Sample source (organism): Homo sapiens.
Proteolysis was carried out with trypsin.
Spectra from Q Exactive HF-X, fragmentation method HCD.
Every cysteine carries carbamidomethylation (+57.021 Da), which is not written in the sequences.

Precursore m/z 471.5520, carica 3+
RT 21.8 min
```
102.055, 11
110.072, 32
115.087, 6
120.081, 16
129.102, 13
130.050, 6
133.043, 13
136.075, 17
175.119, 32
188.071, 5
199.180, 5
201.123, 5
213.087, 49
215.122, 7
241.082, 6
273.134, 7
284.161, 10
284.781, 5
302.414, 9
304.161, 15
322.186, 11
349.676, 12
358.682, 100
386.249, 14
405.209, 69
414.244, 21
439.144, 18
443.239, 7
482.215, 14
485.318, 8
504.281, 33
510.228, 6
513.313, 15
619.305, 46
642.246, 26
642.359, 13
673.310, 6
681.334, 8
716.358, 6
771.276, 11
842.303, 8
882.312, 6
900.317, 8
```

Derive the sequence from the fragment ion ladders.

Given a precursor m/z of 471.5520 and a charge of 3+, the neutral mass equals 1411.634 Da.

The y series goes from the C-terminus, and its starting value is water plus a proton (19.018):
y1 175.119: +156.101 = R
y2 322.186: +147.067 = F
y3 482.215: +160.029 = C(+57.02)
y4 642.246: +160.031 = C(+57.02)
y5 771.276: +129.030 = E
y6 900.317: +129.041 = E
From: last y ion; to: whole peptide (MH+); difference: 512.32 = an open gap

Stepping through the b ions from the N-terminus, beginning from a proton (1.007):
b? 414.244: +413.237 = an open gap
b? 513.313: +99.069 = V
b? 642.359: +129.046 = E

Combined: <413.237>VEECCFR. These steps give only the mass of each gap.

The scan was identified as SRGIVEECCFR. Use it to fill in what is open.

The gap of 413.237 is SRGI, calculated 413.239.
The peptide's calculated mass is 1411.634 Da.

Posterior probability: 99%
Explained peaks: 175.119 is y(1), 642.246 is y(4), 414.244 is b(4), 120.081 is Imm-F, 513.313 is b(5), 482.215 is y(3), 386.249 is a(4), 642.359 is b(6), 133.043 is Imm-C(cam), 322.186 is y(2), 102.055 is Imm-E, 771.276 is y(5), 485.318 is a(5), 900.317 is y(6), 882.312 is y(6)-H2O